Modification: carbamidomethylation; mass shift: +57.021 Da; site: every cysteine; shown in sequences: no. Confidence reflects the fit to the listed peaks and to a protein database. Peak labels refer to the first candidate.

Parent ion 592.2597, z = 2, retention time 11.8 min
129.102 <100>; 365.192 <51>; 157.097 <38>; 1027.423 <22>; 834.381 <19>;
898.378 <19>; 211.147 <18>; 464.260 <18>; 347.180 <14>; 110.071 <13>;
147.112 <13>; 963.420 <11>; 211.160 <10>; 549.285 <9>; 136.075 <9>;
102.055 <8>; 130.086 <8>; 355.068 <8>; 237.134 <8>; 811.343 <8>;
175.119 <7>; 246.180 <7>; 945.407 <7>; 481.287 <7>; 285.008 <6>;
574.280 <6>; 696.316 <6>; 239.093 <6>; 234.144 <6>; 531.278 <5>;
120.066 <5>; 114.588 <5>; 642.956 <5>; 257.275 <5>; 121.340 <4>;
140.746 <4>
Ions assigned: y1 147.112 | y2 246.180 | y5 549.285 | y6 696.316 | y7 811.343 | y8 898.378 | y9 1027.423 | b2 157.097 | y1-NH3 130.086 | y5-H2O 531.278 | y8-CH4SO 834.381 | y9-CH4SO 963.420 | a2 129.102 | imm. E 102.055
Candidate: GVESDM[+15.9949]SSEVK
Est. probability: 99%
Modified residues: oxidation on M6 | Precursor error: -2.2 ppm | Matched intensity: 55% | Observed mass: 1182.505 Da

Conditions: Sample source (organism): Actinia fragacea. Proteolysis: trypsin. Acquired on Q Exactive HF.